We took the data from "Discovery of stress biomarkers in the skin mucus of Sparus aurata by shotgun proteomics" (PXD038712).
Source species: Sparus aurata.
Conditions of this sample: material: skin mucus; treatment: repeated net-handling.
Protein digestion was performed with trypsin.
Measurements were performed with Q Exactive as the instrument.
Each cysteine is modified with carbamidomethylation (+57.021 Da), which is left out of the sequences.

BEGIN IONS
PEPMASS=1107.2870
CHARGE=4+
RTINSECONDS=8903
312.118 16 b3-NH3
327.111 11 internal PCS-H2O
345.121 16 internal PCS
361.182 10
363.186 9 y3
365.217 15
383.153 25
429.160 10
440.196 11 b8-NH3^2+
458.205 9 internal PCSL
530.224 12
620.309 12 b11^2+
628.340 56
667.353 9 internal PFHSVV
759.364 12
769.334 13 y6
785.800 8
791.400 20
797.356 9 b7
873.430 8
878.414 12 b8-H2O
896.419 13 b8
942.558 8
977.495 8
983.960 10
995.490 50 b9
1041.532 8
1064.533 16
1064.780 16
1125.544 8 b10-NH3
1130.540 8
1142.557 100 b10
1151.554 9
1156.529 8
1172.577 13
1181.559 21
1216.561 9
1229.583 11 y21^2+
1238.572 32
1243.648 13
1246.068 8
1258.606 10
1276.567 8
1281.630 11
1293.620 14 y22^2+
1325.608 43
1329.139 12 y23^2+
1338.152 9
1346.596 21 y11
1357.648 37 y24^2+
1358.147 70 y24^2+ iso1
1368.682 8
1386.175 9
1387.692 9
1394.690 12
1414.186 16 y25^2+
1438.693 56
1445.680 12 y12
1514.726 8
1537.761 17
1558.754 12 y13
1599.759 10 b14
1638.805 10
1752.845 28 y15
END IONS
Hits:
#1 DNVPFHSVVFPCSLLGAQDNYTLVGHLVATEYLNYEDTK, probability 0.90
PTMs: only the fixed ones
Chemical formula: C200H297N49O63S
Precursor error: -1.7 ppm
Explained intensity: 49%
Cleavages seen: 16 of 38
Precursor neutral mass: 4425.119 Da